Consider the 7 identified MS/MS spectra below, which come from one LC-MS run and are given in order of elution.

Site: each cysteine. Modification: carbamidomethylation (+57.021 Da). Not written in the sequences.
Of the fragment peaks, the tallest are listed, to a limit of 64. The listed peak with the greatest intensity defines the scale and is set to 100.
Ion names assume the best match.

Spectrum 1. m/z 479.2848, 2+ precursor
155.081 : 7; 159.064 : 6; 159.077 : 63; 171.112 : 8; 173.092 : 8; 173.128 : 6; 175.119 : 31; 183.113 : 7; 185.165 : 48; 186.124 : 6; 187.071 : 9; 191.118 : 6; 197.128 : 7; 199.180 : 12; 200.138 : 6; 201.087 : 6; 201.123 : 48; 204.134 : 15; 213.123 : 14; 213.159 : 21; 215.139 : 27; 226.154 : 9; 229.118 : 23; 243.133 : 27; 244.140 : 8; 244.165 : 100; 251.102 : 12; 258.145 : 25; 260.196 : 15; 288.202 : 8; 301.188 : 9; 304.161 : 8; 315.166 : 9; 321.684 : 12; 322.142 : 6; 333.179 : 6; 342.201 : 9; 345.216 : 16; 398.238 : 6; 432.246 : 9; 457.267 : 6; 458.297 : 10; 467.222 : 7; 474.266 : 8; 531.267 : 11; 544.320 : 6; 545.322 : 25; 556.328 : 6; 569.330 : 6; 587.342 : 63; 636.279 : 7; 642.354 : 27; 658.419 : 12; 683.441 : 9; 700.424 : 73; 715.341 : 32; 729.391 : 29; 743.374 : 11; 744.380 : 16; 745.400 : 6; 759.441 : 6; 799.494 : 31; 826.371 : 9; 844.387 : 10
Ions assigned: 244.165 -> y2, 345.216 -> y3, 458.297 -> y4, 587.342 -> y5, 700.424 -> y6, 799.494 -> y7, 159.077 -> b2, 258.145 -> b3, 226.154 -> y2-H2O, 569.330 -> y5-H2O, 342.201 -> y6-NH3²⁺, 457.267 -> IEIT internal
Proposed sequence: SAVIEITPK [0.99]
Molecular formula: C43H76N10O14
Explained intensity: 37%
Cleavages seen: 6 of 8
From protein: OmpA-like domain-containing protein (aq_182, O66568)
Location: 70-78
Protein's organism: Aquifex aeolicus

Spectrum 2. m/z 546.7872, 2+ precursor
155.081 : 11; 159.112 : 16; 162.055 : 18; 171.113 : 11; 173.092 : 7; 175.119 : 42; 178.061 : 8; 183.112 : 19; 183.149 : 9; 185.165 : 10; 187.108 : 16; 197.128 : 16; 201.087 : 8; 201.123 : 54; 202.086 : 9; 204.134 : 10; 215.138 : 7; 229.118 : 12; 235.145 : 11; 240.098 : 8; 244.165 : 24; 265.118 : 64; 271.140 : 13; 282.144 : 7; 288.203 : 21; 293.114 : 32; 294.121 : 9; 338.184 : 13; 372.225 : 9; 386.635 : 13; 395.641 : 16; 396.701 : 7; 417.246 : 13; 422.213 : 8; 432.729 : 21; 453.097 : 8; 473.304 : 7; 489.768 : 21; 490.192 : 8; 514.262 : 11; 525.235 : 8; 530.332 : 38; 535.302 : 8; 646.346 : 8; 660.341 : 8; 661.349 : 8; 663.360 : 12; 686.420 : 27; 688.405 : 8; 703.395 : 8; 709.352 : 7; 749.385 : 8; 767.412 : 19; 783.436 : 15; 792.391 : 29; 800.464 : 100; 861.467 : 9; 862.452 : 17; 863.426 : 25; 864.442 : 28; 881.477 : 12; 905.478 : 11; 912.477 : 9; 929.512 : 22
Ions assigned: 175.119 -> y1, 288.203 -> y2, 417.246 -> y3, 530.332 -> y4, 686.420 -> y6, 800.464 -> y7, 929.512 -> y8, 293.114 -> b2, 783.436 -> y7-NH3, 912.477 -> y8-NH3, 265.118 -> a2, 271.140 -> NGV internal
Proposed sequence: YENGVLEIR [0.99]
Molecular formula: C48H77N13O16
Explained intensity: 37%
Cleavages seen: 7 of 8
From protein: Small heat shock protein (Class I) (hspC, O67316)
Location: 121-129
Protein's organism: Aquifex aeolicus

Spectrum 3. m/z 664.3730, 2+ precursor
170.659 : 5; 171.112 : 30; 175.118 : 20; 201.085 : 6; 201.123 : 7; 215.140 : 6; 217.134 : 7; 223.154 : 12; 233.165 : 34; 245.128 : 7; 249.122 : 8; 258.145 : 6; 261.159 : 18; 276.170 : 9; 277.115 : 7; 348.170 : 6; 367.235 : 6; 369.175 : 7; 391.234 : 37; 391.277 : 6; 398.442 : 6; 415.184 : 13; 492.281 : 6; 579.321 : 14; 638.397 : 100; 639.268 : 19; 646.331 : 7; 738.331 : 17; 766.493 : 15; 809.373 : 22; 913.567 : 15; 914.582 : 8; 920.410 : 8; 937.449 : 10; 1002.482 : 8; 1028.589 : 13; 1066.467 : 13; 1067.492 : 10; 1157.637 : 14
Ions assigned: 175.118 -> y1, 638.397 -> y6, 766.493 -> y7, 913.567 -> y8, 1028.589 -> y9, 1157.637 -> y10, 579.321 -> y10²⁺, 171.112 -> b2, 415.184 -> b4, 276.170 -> FK internal, 367.235 -> PVGL internal
Proposed sequence: AVEDFKPVGLPR [0.99]
Molecular formula: C61H98N16O17
Explained intensity: 44%
Cleavages seen: 6 of 11
From protein: D-lactate dehydrogenase (dld1, O67645)
Location: 283-294
Protein's organism: Aquifex aeolicus

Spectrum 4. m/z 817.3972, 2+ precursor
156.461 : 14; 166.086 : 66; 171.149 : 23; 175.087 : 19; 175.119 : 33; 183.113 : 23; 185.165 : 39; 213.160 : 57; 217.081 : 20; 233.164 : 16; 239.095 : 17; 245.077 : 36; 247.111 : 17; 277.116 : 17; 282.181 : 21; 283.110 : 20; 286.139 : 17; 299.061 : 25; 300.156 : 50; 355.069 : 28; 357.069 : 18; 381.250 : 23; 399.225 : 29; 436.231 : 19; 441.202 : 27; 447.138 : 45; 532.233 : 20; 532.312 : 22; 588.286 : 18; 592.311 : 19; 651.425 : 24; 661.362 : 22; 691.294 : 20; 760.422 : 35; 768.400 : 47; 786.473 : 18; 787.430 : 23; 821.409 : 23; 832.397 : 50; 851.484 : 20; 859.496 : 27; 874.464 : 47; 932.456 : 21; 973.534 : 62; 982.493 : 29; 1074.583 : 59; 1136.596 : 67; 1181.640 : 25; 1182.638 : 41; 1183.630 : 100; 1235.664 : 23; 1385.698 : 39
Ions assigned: 532.312 -> y5, 661.362 -> y6, 760.422 -> y7, 859.496 -> y8, 973.534 -> y9, 1074.583 -> y10, 245.077 -> b2, 447.138 -> b4, 217.081 -> a2
Proposed sequence: DESDITNVVESGQIK [0.99]
Molecular formula: C67H112N18O29
Explained intensity: 20%
Cleavages seen: 8 of 14
From protein: Flagellar hook-associated protein 1 (flgK, O67578)
Location: 253-267
Protein's organism: Aquifex aeolicus
Probably co-isolated: IGEVVYVSGQNIEVK (2+), giving 300.156 -> b3, 399.225 -> b4, 787.430 -> y7, 874.464 -> y8, 1136.596 -> y10, 1235.664 -> y11

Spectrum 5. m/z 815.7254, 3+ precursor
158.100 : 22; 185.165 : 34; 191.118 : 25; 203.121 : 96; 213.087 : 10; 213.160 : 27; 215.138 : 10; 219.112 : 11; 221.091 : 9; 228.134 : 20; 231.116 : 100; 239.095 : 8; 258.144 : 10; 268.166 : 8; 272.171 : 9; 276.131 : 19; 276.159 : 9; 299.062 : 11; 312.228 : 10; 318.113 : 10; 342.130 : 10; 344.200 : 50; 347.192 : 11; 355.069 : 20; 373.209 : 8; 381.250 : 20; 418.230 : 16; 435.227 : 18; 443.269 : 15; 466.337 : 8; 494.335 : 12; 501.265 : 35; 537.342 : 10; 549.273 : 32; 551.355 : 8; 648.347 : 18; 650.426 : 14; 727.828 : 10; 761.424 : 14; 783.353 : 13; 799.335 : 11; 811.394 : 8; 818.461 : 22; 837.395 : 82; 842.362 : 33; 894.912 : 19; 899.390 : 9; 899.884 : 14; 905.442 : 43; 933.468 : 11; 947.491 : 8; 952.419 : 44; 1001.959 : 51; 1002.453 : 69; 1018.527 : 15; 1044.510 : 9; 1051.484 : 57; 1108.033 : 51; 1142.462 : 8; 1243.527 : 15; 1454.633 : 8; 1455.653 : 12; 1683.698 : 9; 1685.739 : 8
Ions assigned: 276.159 -> y2, 347.192 -> y3, 418.230 -> y4, 549.273 -> y5, 648.347 -> y6, 761.424 -> y7, 933.468 -> y9, 837.395 -> y15²⁺, 894.912 -> y16²⁺, 952.419 -> y17²⁺, 1001.959 -> y18²⁺, 1051.484 -> y19²⁺, 1108.033 -> y20²⁺, 231.116 -> b2, 344.200 -> b3, 443.269 -> b4, 258.144 -> y2-H2O, 1044.510 -> y10-H2O, 203.121 -> a2, 185.165 -> VI-CO internal, 213.087 -> DP internal, 213.160 -> VI internal, 312.228 -> VIV internal, 1002.453 -> y18²⁺ M+1
Proposed sequence: MVIVVDDPDRENEGDLVMAAEK [0.99]
Molecular formula: C102H169N27O38S2
Explained intensity: 60%
Cleavages seen: 13 of 21
From protein: Riboflavin biosynthesis protein RibBA (ribBA, O66679)
Location: 24-45
Protein's organism: Aquifex aeolicus

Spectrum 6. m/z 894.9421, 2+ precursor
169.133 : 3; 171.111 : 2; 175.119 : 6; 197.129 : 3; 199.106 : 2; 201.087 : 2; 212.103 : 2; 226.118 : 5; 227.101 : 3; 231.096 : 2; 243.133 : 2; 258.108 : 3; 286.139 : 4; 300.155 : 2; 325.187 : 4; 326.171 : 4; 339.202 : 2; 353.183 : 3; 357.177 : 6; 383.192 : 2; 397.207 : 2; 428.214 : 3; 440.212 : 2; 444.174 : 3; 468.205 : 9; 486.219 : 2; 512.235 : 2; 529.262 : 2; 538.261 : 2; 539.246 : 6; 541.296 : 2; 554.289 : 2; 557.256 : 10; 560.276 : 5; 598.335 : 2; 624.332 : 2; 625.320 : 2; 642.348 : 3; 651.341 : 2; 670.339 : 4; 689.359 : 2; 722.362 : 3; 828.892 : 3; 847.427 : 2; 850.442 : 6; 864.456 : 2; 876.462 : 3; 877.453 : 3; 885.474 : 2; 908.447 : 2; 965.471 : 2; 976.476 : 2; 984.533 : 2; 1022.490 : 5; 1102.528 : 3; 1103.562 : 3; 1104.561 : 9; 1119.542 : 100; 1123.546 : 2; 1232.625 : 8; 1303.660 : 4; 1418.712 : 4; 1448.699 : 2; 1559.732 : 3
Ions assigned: 175.119 -> y1, 538.261 -> y4, 651.341 -> y5, 908.447 -> y8, 965.471 -> y9, 1022.490 -> y10, 1119.542 -> y11, 560.276 -> y11²⁺, 1232.625 -> y12, 1303.660 -> y13, 201.087 -> b2, 258.108 -> b3, 486.219 -> b5, 557.256 -> b6, 670.339 -> b7, 353.183 -> b4-H2O, 468.205 -> b5-H2O, 539.246 -> b6-H2O, 529.262 -> a6, 642.348 -> a7, 171.111 -> GL internal, 212.103 -> PGG internal, 243.133 -> EI internal, 286.139 -> GLD internal, 300.155 -> LDA internal, 325.187 -> LPGG internal, 339.202 -> ALPG internal, 357.177 -> AGLD internal, 397.207 -> DALP internal
Proposed sequence: EAGLDALPGGGAEIFSER [0.99]
Molecular formula: C77H121N21O28
Explained intensity: 67%
Cleavages seen: 11 of 17
From protein: Aminodeoxyfutalosine synthase (mqnE, O66888)
Location: 177-194
Protein's organism: Aquifex aeolicus

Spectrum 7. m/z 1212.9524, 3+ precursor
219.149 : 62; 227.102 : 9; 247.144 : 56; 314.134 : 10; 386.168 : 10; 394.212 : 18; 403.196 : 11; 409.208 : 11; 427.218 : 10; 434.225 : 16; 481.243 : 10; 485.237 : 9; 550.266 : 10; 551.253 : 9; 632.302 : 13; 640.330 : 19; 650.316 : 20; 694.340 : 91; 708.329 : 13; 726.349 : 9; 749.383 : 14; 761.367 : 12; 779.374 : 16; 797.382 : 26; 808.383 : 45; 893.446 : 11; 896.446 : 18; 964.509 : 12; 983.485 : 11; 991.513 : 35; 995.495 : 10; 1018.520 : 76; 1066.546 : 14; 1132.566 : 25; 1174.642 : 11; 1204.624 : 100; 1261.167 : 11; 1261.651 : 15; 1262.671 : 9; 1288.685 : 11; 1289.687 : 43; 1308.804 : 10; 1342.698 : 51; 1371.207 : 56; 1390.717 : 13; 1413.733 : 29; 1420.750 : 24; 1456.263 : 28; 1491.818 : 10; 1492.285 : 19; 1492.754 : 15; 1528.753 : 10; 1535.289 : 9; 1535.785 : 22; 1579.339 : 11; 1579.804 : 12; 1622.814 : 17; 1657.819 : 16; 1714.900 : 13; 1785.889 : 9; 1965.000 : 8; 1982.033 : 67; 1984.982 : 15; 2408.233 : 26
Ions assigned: 434.225 -> y4, 694.340 -> y6, 808.383 -> y7, 1018.520 -> y9, 1132.566 -> y10, 1342.698 -> y12, 1413.733 -> y13, 1528.753 -> y14, 1657.819 -> y15, 1785.889 -> y16, 893.446 -> y16²⁺, 1982.033 -> y18, 991.513 -> y18²⁺, 2408.233 -> y22, 1204.624 -> y22²⁺, 1261.167 -> y23²⁺, 1289.687 -> y24²⁺, 1371.207 -> y25²⁺, 1420.750 -> y26²⁺, 1456.263 -> y27²⁺, 1535.289 -> y29²⁺, 247.144 -> b2, 394.212 -> b3, 481.243 -> b4, 726.349 -> b7, 797.382 -> b8, 896.446 -> b9, 1965.000 -> y18-NH3, 550.266 -> b5-H2O, 708.329 -> b7-H2O, 779.374 -> b8-H2O, 219.149 -> a2, 227.102 -> PE internal, 314.134 -> PES internal, 427.218 -> IPES internal, 640.330 -> PVKEDA internal, 1535.785 -> y29²⁺ M+1
Proposed sequence: FVFSSSAAVYGIPESIPVKEDAPLNPINPYGETK [0.99]
Molecular formula: C168H254N38O52
Explained intensity: 76%
Cleavages seen: 21 of 33
From protein: UDP-glucose 4-epimerase (galE, O67164)
Location: 112-145
Protein's organism: Aquifex aeolicus

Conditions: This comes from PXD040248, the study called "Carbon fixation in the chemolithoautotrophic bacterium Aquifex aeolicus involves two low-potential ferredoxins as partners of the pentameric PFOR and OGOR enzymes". Sampled organism(s): Aquifex aeolicus. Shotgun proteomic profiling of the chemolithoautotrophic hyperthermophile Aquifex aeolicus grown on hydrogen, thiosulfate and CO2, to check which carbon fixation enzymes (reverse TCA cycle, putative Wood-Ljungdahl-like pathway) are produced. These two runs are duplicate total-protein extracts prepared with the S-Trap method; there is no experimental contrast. Sample conditions: strain: VF5; material: cells; medium: SME mineral medium with thiosulfate under H2/CO2; time: late exponential phase; extract: total protein extract (5% SDS), S-Trap digestion. Proteolysis: trypsin. For these measurements the instrument was Q Exactive and fragmentation was done by HCD.